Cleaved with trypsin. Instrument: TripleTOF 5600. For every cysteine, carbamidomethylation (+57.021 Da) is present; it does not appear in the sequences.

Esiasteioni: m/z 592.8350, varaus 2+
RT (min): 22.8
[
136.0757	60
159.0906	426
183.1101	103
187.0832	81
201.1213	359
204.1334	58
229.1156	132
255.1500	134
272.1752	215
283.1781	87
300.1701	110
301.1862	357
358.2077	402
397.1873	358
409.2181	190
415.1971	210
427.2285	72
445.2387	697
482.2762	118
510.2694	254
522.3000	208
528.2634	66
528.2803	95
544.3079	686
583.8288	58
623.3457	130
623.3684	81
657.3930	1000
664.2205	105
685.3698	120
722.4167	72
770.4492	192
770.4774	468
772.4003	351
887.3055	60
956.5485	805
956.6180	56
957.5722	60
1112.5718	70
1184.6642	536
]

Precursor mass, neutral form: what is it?
That works out to 1183.655 Da: (m/z − 1.00728) × 2.

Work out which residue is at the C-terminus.
K, lysine.

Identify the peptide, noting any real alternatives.
EVWLLVSGPGK
P(correct): 99%

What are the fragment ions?
ion	m/z
y(7)	657.3930
y(9)	956.5485
y(5)	445.2387
y(6)	544.3079
precursor	1184.6642
y(8)	770.4774
imm. W	159.0906
y(4)	358.2077
a(2)	201.1213
b(3)-H2O	397.1873
y(3)	301.1862
b(4)-H2O	510.2694
internal-WL-CO	272.1752
b(3)	415.1971
b(2)	229.1156
internal-WL	300.1701
b(4)	528.2803
y(3)-H2O	283.1781
y(5)-H2O	427.2285
b(6)-H2O	722.4167
y(2)	204.1334
precursor-H2O^2	583.8288